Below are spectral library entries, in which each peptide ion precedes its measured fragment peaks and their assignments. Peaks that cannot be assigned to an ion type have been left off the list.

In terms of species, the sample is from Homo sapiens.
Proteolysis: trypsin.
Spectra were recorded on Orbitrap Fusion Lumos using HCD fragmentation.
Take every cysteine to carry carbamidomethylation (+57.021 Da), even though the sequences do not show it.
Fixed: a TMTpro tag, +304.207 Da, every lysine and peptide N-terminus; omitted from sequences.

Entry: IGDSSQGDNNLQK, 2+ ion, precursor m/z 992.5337
305.214|43 cleaved tag
390.304|35 a1
418.299|66 b1
451.320|92 y1
562.352|15 a3
579.379|67 y2
590.347|100 b3
677.379|19 b4
692.464|31 y3
764.412|23 b5
806.506|23 y4
892.470|37 b6
920.549|65 y5
949.491|13 b7
983.525|26 parent-18^2
984.020|72 parent-17^2
1064.519|59 b8
1092.598|45 y7
1178.562|24 b9
1220.656|15 y8
1292.606|44 b10
1307.688|14 y9
1377.695|18 y10-17
1394.722|42 y10
1405.689|33 b11
1533.749|27 b12
1566.770|35 y12
Confidence in the match: 99%

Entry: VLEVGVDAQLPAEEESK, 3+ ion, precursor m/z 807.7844
141.102|12 int. PA-28
159.076|14 int. DA-28
169.097|9 int. PA
187.071|8 int. DA
272.124|19 int. GVD
298.139|21 int. PAE
315.130|9 int. DAQ
371.192|15 int. VGVD
404.283|20 b1
427.182|15 int. PAEE
451.320|36 y1
517.367|16 b2
538.283|8 y7-18^2
538.353|47 y2
547.289|30 y7^2
646.410|83 b3
667.396|30 y3
745.479|52 b4
796.439|30 y4
802.500|78 b5
901.569|35 b6
925.481|20 y5
996.518|13 y6
1016.596|32 b7
1087.634|23 b8
1093.570|100 y7
1215.692|28 b9
1328.776|10 b10
1329.779|11 b10 isotope
Confidence in the match: 99%